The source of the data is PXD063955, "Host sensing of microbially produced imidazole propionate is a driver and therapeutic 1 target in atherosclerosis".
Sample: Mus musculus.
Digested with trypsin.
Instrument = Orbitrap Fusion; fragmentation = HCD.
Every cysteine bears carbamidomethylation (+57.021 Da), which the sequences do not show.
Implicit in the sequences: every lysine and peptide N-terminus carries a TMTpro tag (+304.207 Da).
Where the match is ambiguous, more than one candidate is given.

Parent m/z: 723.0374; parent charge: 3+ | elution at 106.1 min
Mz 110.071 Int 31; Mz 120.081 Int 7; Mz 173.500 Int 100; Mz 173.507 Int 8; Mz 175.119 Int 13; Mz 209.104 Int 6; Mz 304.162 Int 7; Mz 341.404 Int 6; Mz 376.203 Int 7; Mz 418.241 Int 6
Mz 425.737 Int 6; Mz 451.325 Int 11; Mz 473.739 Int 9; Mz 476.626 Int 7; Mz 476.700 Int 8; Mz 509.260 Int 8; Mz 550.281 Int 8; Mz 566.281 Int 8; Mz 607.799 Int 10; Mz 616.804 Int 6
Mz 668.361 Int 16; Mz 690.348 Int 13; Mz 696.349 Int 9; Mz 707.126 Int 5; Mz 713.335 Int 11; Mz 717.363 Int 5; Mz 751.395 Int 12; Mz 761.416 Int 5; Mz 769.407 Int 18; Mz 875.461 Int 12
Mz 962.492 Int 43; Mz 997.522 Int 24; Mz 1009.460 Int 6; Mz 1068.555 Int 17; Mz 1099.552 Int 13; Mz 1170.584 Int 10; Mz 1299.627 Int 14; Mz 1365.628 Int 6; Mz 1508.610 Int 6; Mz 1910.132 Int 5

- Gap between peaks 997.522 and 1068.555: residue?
  Here the gap is 71.033, a match for alanine (A) with its residue mass of 71.037.

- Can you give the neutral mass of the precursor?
  2166.090 Da, i.e. (m/z − 1.00728) × 3.

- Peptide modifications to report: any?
  No reportable modification.

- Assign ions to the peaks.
  962.49 [y(9)], 110.07 [imm. H], 997.52 [b(6)], 769.41 [b(4)], 1068.56 [b(7)], 668.36 [b(3)], 1299.63 [y(12)], 1099.55 [y(10)], 175.12 [y(1)], 751.40 [b(4)-H2O], 875.46 [y(8)], 1170.58 [y(11)], 550.28 [y(10)²⁺], 120.08 [imm. F], 209.10 [internal-AH], 418.24 [y(4)], 717.36 [precursor-NH3³⁺], 761.42 [y(7)]

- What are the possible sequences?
  DTFTVEAHSNETIGSVR, confident, 99%

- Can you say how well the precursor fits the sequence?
  m/z calculated: 723.0365. Resulting error: +1.2 ppm.

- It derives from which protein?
  Ubiquitin carboxyl-terminal hydrolase 24 (Usp24, B1AY13), residues 968 to 984.

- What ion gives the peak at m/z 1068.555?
  The ion b(7) accounts for m/z 1068.555: the first 7 residues (DTFTVEA), charge 1+.

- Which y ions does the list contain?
  y1, y4, y7, y8, y9, y10, y11 and y12.